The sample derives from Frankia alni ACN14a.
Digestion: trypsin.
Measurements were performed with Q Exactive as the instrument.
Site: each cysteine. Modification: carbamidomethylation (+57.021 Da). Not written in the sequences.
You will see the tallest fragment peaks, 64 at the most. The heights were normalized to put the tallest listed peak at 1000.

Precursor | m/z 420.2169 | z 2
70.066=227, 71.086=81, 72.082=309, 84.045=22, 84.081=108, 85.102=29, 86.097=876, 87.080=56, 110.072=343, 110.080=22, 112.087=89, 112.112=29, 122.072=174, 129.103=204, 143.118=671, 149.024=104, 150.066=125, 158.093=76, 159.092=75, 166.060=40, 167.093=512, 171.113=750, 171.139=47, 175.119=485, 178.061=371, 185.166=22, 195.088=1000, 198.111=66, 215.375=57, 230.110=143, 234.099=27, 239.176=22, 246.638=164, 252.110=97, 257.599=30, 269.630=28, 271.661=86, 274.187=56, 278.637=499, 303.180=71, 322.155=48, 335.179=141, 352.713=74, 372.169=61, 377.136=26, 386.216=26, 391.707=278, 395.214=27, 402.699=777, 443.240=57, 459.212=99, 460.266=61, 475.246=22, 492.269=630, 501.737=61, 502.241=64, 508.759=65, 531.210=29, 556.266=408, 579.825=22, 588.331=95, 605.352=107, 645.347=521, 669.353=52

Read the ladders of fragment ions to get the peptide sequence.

Charge 2+ and m/z 420.2169 put the neutral mass of the precursor at 838.419 Da.

Beginning at water plus a proton (19.018), read the y ions from the C-terminus:
y1 175.119: +156.101 = R
y2 274.187: +99.068 = V
y3 460.266: +186.079 = W
y4 588.331: +128.065 = Q
y5 645.347: +57.016 = G
Whole peptide (MH+) minus the last y ion: 194.08 = a gap (could be G + H, in either order)

We read the b series from the N-terminus, starting from a proton (1.007):
b2 195.088: +194.081 = a gap (could be G + H, in either order)
b3 252.110: +57.022 = G

What the steps support is [194.081]GQWVR; they leave the rest open.

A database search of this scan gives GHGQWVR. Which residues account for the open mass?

- GH: calculated 194.080, observed 194.081
Its calculated mass is 838.420 Da, and the precursor gives 838.419.

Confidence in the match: 0.99
Interpreted peaks:
- imm(V), 72.082
- imm(Q-NH3), 84.045
- imm(H), 110.072
- imm(R-NH3), 112.087
- y1-NH3, 158.093
- imm(W), 159.092
- a2, 167.093
- y1, 175.119
- b2, 195.088
- b3-H2O, 234.099
- b3, 252.110
- y2, 274.187
- internal GQW, 372.169
- y6 2+, 391.707
- y3-NH3, 443.240
- y3, 460.266
- y4, 588.331
- y5, 645.347